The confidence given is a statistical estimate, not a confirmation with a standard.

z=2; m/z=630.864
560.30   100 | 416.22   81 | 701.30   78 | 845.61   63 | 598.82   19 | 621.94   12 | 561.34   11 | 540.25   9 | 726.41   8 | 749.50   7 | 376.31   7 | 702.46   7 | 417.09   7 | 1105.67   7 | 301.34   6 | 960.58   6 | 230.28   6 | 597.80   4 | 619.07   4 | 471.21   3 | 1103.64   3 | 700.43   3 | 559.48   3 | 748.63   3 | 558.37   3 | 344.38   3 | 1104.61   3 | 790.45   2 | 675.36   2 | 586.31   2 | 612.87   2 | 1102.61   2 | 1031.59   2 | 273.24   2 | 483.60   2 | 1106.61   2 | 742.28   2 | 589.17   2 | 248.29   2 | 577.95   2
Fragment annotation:
273.24,a1
301.34,b1
376.31,y1
416.22,b2
417.09,b2 M+1
558.37,a4
560.30,y3
561.34,y3 M+1
586.31,b4
621.94,parent-H2O²⁺
675.36,y4
701.30,b5
702.46,b5 M+1
845.61,y6
960.58,y7
Peptide candidates: {"[TMT6plex]-AN[Deamidated]GLDPSK[TMT6plex]": "98%"}
Chemical formula: C49[13C]8H95N11[15N]2O18; Intensity explained: 79%; Bonds covered: 5 of 7; From protein: Glucosamine-6-phosphate deaminase (PAPYR_5649, A0ABQ8UHG3); Protein positions: 88-95; Taxon: Paratrimastix pyriformis; Neutral mass: 1259.713 Da

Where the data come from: In terms of species, the sample is from Paratrimastix pyriformis. Sample conditions: material: cells; tmt channels: differential centrifugation subcellular fractions (LOPIT). Enzymatic digestion was performed using trypsin. How were the spectra acquired? On Orbitrap Fusion, using CID. Expect fragment mass errors of up to 0.5 m/z.